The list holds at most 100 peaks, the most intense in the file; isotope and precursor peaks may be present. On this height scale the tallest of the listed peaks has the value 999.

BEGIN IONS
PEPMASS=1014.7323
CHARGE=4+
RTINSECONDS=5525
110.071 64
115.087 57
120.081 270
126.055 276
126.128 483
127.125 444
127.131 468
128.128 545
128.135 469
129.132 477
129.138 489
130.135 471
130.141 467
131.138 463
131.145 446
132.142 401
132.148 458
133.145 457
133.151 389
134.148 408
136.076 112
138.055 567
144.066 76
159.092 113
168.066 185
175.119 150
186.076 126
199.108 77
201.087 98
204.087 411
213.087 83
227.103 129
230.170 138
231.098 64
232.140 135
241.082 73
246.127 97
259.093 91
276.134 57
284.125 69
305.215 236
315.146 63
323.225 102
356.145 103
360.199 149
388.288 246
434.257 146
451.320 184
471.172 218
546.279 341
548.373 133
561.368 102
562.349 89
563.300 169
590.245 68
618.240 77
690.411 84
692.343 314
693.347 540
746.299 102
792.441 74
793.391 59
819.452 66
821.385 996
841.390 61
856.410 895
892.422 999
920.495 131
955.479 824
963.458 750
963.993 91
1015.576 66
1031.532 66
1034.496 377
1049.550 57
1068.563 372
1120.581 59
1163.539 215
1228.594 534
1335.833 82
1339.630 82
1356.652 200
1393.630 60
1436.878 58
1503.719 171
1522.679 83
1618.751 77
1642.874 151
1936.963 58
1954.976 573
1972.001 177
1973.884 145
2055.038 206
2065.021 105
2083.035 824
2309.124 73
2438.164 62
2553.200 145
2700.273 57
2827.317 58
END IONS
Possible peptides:
1) [+304.2071]-EEEEAAAETEEK[+304.2071]QPEEDFQC[+57.0215]IVYFWQGR (0.99)
Modifications: a TMTpro tag on the N-terminus, a TMTpro tag on K12 and carbamidomethylation on C20; Formula: C166[13C]14H265N39[15N]4O61S; Monoisotopic mass: 4054.9028 Da; Precursor error: -0.7 ppm; Matched intensity: 84%; Cleavages seen: 25 of 27; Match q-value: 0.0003; Protein match: Protein flightless-1 homolog (Flii, Q5RKI5); Neutral mass: 4054.900 Da; Residues whose order the peaks leave open: T9-E10, P14-E15
Fragment matches:
m/z 175.12: y1
m/z 232.14: y2
m/z 360.20: y3
m/z 546.28: y4
m/z 693.35: y5
m/z 856.41: y6
m/z 955.48: y7
m/z 1068.56: y8
m/z 1228.59: y9
m/z 1356.65: y10
m/z 1503.72: y11
m/z 1618.75: y12
m/z 1973.88: y15
m/z 434.26: b1
m/z 563.30: b2
m/z 692.34: b3
m/z 821.39: b4
m/z 892.42: b5
m/z 963.46: b6
m/z 1034.50: b7
m/z 1163.54: b8
m/z 1393.63: b10
m/z 1522.68: b11
m/z 1954.98: b12
m/z 2083.04: b13
m/z 2309.12: b15
m/z 2438.16: b16
m/z 2553.20: b17
m/z 2700.27: b18
m/z 1339.63: y10-NH3
m/z 1936.96: b12-H2O
m/z 2065.02: b13-H2O
m/z 793.39: a4
m/z 2055.04: a13
m/z 199.11: internal PE-CO
m/z 201.09: internal EA
m/z 213.09: internal ET-H2O
m/z 227.10: internal PE
m/z 231.10: internal ET
m/z 241.08: internal EE-H2O
m/z 259.09: internal EE
m/z 276.13: internal FQ
m/z 315.15: internal WQ
m/z 356.15: internal PEE
m/z 471.17: internal PEED
m/z 561.37: internal K[+304.2071]Q
m/z 562.35: internal EK[+304.2071]
m/z 618.24: internal PEEDF
m/z 690.41: internal EK[+304.2071]Q
m/z 746.30: internal PEEDFQ
m/z 792.44: internal TEEK[+304.2071]
m/z 819.45: internal EEK[+304.2071]Q
m/z 120.08: immonium F
m/z 136.08: immonium Y
m/z 159.09: immonium W
m/z 305.22: intact tag
m/z 126.13: reporter
m/z 127.13: reporter
m/z 127.13: reporter
m/z 128.13: reporter
m/z 128.14: reporter
m/z 129.13: reporter
m/z 129.14: reporter
m/z 130.14: reporter
m/z 130.14: reporter
m/z 131.14: reporter
m/z 131.15: reporter
m/z 132.14: reporter
m/z 132.15: reporter
m/z 133.15: reporter
m/z 133.15: reporter
m/z 134.15: reporter

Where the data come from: The biological material was derived from Rattus norvegicus. Sample details: material: hippocampus; time: young adult (8 weeks old at start); tmt mix: ethanol gavage and water gavage rats; fraction: 15. The protein sample was treated with trypsin for digestion. Source instrument: Q Exactive HF.